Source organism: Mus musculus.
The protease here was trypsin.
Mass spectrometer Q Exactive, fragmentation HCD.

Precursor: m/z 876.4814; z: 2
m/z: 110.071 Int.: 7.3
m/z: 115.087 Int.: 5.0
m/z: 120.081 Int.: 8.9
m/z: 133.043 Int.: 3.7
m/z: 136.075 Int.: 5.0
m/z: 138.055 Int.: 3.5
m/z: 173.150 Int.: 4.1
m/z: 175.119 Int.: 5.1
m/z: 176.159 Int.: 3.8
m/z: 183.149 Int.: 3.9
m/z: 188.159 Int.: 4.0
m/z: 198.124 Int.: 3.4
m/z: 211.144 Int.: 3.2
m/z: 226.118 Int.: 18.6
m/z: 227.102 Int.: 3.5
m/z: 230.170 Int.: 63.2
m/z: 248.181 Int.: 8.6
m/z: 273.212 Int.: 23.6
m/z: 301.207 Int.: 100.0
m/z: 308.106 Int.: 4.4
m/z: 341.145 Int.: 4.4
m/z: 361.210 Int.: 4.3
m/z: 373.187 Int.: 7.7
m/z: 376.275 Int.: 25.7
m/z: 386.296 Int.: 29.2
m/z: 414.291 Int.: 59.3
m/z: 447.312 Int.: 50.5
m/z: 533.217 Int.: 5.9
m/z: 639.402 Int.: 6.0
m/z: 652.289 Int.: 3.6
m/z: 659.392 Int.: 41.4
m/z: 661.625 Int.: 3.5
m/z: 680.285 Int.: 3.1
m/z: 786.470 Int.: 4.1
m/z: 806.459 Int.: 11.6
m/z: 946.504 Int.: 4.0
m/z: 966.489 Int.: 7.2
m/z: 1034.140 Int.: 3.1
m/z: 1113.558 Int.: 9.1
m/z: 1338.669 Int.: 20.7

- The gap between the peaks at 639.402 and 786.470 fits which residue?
  The observed gap, 147.068, agrees with the residue mass of phenylalanine (F), 147.068.

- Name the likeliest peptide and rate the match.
  - [+229.1629]-AIPQFC[+57.0215]FPDAK[+229.1629]	99%

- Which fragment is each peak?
  376.275 = y1; 447.312 = y2; 659.392 = y4; 806.459 = y5; 966.489 = y6; 1113.558 = y7; 1338.669 = y9; 301.207 = b1; 414.291 = b2; 639.402 = b4; 786.470 = b5; 946.504 = b6; 273.212 = a1; 386.296 = a2; 183.149 = int. IP-CO; 198.124 = int. PQ-CO; 211.144 = int. IP; 226.118 = int. PQ; 308.106 = int. FC[+57.0215]; 373.187 = int. PQF; 533.217 = int. PQFC[+57.0215]; 680.285 = int. PQFC[+57.0215]F; 120.081 = imm F; 133.043 = imm C(cam); 230.170 = cleaved tag

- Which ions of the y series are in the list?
  y1, y2, y4, y5, y6, y7 and y9.

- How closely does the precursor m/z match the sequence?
  Computed m/z 876.4814, giving 0.0 ppm error.